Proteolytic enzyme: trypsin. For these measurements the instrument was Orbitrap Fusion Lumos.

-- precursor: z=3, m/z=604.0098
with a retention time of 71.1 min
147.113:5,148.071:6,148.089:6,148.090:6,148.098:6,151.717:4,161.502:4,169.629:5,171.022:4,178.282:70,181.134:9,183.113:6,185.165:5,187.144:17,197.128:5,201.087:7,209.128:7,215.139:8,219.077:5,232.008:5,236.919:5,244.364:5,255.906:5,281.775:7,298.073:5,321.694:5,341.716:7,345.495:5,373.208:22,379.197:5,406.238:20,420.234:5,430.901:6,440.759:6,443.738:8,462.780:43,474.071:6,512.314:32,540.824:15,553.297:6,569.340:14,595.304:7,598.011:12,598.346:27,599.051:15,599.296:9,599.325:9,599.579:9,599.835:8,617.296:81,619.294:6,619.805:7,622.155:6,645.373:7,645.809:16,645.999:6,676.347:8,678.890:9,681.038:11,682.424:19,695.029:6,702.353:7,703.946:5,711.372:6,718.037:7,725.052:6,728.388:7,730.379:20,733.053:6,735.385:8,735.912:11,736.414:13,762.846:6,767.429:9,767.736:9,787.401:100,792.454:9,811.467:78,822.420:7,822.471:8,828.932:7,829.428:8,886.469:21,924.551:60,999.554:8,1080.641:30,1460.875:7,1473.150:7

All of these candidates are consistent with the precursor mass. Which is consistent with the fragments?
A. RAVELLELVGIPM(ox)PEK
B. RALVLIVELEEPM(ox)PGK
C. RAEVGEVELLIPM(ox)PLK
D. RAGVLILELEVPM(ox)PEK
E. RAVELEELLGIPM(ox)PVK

A (RAVELLELVGIPM(ox)PEK). Count of matched b and y ions: 18 for A, 2 for B, 1 for C, 3 for D and 2 for E.

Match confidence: 0.99
Labelled peaks: 147.113 -> y1 | 373.208 -> y3 | 617.296 -> y5 | 730.379 -> y6 | 787.401 -> y7 | 886.469 -> y8 | 443.738 -> y8^2+ | 999.554 -> y9 | 569.340 -> b5 | 682.424 -> b6 | 341.716 -> b6^2+ | 811.467 -> b7 | 406.238 -> b7^2+ | 924.551 -> b8 | 462.780 -> b8^2+ | 512.314 -> b9^2+ | 1080.641 -> b10 | 540.824 -> b10^2+ | 553.297 -> y5-64 | 822.471 -> y8-64 | 598.011 -> precursor-18^3+